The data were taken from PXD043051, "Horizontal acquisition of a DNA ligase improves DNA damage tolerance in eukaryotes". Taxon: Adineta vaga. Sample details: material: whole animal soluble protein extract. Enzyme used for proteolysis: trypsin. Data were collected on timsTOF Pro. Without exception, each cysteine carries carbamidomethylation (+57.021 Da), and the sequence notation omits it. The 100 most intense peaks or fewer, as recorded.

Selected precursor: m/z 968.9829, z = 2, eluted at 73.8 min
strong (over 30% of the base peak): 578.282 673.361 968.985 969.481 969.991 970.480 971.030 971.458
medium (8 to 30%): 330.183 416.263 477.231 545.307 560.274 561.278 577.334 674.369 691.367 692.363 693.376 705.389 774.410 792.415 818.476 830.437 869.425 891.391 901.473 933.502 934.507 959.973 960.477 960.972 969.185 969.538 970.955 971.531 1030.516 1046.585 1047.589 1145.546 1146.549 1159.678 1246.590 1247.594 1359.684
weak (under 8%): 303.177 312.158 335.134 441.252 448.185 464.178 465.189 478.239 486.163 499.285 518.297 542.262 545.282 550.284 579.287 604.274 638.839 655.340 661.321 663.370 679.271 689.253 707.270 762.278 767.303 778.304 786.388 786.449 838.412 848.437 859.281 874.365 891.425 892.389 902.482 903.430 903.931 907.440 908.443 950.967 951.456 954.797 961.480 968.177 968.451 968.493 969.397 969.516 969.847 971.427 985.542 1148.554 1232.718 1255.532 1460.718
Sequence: ISFETLTDEDIQEIQR
Estimated probability: 0.50
Runners-up: ISFETLTDEDIQELQR 0.50
The I/L forms fit the peaks equally well.
Marked peaks, assuming the first: 303.177 = y2, 330.183 = b3-H2O, 416.263 = y3, 477.231 = b4, 478.239 = b4 isotope, 545.307 = y4, 550.284 = a5, 560.274 = b5-H2O, 561.278 = b5-H2O isotope, 578.282 = b5, 579.287 = b5 isotope, 663.370 = a6, 673.361 = y5, 674.369 = y5 isotope, 691.367 = b6, 774.410 = b7-H2O, 786.388 = y13-H2O 2+, 786.449 = y6, 792.415 = b7, 901.473 = y7, 902.482 = y7 isotope, 903.430 = y15-H2O 2+, 903.931 = y15-H2O 2+ isotope, 907.440 = b8, 908.443 = b8 isotope, 959.973 = prec-H2O 2+, 960.477 = prec-H2O 2+ isotope, 960.972 = prec-H2O 2+ 2nd isotope, 961.480 = prec-H2O 2+ 3rd isotope, 968.985 = prec 2+, 969.481 = prec 2+ isotope, 1030.516 = y8, 1145.546 = y9, 1146.549 = y9 isotope, 1246.590 = y10, 1247.594 = y10 isotope, 1359.684 = y11, 1460.718 = y12